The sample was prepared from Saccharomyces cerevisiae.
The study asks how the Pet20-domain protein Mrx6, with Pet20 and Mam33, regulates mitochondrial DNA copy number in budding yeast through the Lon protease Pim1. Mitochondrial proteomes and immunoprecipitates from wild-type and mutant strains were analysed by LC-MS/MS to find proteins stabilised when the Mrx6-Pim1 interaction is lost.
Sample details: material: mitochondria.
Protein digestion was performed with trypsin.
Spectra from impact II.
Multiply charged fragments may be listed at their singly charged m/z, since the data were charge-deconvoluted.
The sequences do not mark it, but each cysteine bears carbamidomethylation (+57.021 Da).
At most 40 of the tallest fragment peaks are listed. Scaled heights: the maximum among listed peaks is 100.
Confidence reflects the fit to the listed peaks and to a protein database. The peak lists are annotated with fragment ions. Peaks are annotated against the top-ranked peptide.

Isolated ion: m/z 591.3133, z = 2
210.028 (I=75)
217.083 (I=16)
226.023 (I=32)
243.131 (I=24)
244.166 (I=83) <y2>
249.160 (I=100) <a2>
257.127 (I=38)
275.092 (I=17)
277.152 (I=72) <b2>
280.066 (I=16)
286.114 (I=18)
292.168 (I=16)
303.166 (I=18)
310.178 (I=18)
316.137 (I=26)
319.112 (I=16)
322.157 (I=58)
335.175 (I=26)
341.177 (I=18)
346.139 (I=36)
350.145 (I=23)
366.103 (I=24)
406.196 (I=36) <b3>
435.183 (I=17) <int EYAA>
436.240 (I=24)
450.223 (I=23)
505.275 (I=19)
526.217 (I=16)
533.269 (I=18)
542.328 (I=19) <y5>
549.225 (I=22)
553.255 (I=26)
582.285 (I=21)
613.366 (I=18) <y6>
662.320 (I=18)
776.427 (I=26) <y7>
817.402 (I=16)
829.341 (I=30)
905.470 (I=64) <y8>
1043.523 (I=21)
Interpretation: YLEYAANIPK [0.99]
Elemental formula: C56H84N12O16
Calculated mass: 1180.6128 Da
Mass error: -0.7 ppm
Protein's organism: Saccharomyces cerevisiae